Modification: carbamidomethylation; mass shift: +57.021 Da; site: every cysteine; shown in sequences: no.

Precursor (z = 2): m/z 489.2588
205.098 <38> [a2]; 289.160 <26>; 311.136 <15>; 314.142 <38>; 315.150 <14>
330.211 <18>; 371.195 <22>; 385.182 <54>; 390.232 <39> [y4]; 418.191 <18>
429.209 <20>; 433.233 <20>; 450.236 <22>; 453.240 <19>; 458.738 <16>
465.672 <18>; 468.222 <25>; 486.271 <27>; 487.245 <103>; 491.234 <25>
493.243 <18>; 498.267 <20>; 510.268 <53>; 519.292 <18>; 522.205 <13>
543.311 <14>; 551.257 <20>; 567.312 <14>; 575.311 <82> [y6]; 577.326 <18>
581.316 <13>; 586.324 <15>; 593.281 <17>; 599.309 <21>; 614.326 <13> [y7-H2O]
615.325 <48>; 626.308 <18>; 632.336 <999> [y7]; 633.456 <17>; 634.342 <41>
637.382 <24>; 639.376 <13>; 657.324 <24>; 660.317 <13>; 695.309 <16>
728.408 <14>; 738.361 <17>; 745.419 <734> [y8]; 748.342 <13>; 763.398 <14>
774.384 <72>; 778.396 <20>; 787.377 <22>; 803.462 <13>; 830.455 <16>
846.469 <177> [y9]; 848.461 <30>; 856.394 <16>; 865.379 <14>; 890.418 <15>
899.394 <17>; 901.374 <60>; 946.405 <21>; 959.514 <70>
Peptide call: MTIGGQAATK - confident, 99%
Precursor mass error: +1.9 ppm
Bond coverage: 5 of 9
Order not fixed by the main ion series: G5-Q6, A7-K10

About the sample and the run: Taxonomy: Flavobacterium johnsoniae. Protease for the digest: trypsin. Measured on timsTOF Pro.